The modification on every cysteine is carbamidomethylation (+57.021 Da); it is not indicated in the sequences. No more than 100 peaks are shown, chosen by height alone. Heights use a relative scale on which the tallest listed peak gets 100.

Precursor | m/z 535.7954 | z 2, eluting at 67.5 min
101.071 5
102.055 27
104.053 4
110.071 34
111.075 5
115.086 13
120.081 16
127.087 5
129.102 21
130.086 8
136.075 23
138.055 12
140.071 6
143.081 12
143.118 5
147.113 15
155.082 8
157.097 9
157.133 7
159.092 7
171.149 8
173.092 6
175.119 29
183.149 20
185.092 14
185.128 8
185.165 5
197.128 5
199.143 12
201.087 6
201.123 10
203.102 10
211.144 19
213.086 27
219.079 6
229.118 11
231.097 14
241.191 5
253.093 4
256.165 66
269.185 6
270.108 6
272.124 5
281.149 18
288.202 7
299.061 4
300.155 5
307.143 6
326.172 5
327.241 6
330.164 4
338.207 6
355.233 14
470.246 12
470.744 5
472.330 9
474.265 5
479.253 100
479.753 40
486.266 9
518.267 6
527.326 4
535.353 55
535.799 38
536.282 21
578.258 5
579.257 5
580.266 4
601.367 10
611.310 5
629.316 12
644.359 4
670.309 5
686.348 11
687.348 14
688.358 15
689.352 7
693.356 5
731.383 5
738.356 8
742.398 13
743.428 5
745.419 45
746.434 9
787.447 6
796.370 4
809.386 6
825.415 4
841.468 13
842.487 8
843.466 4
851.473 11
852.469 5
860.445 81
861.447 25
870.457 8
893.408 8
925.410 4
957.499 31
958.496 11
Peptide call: LPDGSEAIIR, probability 0.99
Chemical formula: C46H79N13O16
Monoisotopic mass: 1069.5768 Da
Precursor mass error: -0.5 ppm
Share of listed intensity explained: 39%
Bonds covered: 7 of 9
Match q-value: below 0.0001
Measured neutral mass: 1069.576 Da
Residues whose order the peaks leave open: G4-S5, E6-A7
What each peak is:
mz,ion
479.253,y9^2+
860.445,y8
745.419,y7
479.753,y9^2+ M+1
535.799,precursor^2+
957.499,y9
175.119,y1
102.055,imm E
861.447,y8 M+1
183.149,a2
211.144,b2
470.246,y9-H2O^2+
958.496,y9 M+1
601.367,y5
288.202,y2
270.108,internal-PDG
326.172,b3
670.309,b7
470.744,y9-H2O^2+ M+1
Probable co-eluting peptide: TEVIWNGPR (2+, m/z 536.28): b2 231.097, b3 330.164, y5 629.316, y6 742.398, y7 841.468

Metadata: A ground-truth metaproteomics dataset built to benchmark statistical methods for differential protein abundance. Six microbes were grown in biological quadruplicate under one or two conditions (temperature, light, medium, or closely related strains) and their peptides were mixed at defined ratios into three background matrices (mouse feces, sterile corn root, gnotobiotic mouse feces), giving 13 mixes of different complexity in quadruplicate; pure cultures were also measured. The protease here was trypsin. Instrument used: Orbitrap Exploris 480. Fragmentation used: HCD.